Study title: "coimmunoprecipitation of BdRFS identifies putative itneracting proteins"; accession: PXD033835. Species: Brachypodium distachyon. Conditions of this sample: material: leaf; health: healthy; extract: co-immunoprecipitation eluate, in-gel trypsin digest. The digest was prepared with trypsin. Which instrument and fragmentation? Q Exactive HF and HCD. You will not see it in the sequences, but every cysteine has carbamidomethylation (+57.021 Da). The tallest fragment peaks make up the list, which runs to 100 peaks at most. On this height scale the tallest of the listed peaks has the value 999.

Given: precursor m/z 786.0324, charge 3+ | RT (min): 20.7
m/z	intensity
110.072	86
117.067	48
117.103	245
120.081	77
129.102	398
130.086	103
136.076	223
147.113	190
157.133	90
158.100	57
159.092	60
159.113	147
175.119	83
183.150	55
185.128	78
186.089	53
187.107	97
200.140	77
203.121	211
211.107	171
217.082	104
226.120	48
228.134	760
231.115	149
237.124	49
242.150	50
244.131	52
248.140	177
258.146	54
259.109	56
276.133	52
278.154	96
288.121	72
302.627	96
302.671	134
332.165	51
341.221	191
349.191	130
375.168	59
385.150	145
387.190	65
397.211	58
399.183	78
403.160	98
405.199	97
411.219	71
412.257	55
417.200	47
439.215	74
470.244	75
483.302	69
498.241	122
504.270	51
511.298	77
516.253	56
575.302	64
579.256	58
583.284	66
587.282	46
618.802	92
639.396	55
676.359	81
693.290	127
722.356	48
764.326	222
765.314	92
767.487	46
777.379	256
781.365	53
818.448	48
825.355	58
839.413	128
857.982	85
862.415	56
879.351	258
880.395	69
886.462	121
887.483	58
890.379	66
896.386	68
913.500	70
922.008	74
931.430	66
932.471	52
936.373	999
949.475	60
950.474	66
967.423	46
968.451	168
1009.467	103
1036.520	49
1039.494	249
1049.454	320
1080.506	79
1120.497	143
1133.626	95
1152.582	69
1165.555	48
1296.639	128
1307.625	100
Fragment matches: y1 (147.11), y2 (278.15), y3 (349.19), y6 (693.29), y7 (764.33), y8 (879.35), y9 (936.37), y10 (1049.45), y11 (1120.50), b2 (228.13), b3 (341.22), b4 (412.26), b7 (818.45), b8 (949.48), b9 (1036.52), b10 (1165.56), b10^2+ (583.28), b11^2+ (618.80), b12 (1307.63), y1-H2O (129.10), y1-NH3 (130.09), y3-NH3 (332.17), b2-NH3 (211.11), a2 (200.14), int(LA-CO) (157.13), int(LA) (185.13), int(AN) (186.09), int(SE) (217.08), int(QL) (242.15), int(DK) (244.13), int(SEA) (288.12), imm. Y (136.08), b8 iso1 (950.47)
Top hit: VQLADKYMSEAALGDANS(fo)DAMK - 85%; or anything else - 15%
Explained intensity: 48%
Cleavages seen: 16 of 21
From protein: Ribulose bisphosphate carboxylase/oxygenase activase, chloroplastic (LOC100836073, I1IJ15)
Position in protein: 401-422
Observed mass: 2355.075 Da
Residues the ladder does not order: V1-Q2, D5-Y7, N17-D19